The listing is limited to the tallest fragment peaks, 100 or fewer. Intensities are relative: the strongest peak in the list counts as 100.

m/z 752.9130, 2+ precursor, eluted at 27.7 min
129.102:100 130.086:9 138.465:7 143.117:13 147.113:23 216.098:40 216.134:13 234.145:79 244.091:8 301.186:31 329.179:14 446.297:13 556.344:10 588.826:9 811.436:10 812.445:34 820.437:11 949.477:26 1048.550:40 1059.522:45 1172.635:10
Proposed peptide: SAGIKVETASDLVSK 99%
Chemical formula: C64H113N17O24 | Mass error: -2.0 ppm | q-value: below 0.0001 | Source protein: Electron transfer flavoprotein subunit beta (CCNA_00764, A0A0H3C4K0) | Measured neutral mass: 1503.811 Da | Stretches of unproven order: S1-G3, T8-D11, L12-V13
Peak identities:
  147.11 y1
  234.15 y2
  446.30 y4
  820.44 y8
  949.48 y9
  1048.55 y10
  588.83 y11++
  216.10 b3
  329.18 b4
  556.34 b6
  1059.52 b11
  129.10 y1-H2O
  130.09 y1-NH3
  216.13 y2-H2O
  301.19 a4

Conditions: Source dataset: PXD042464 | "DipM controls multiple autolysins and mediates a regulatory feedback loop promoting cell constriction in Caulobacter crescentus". Taxon: Caulobacter vibrioides. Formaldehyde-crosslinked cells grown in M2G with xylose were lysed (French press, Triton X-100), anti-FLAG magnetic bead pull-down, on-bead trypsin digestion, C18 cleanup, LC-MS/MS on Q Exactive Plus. Sample conditions: strain: NA1000 derivative; material: cells; extract: anti-FLAG co-immunoprecipitation after formaldehyde crosslinking. The protease here was trypsin. Instrument: Q Exactive Plus, HCD.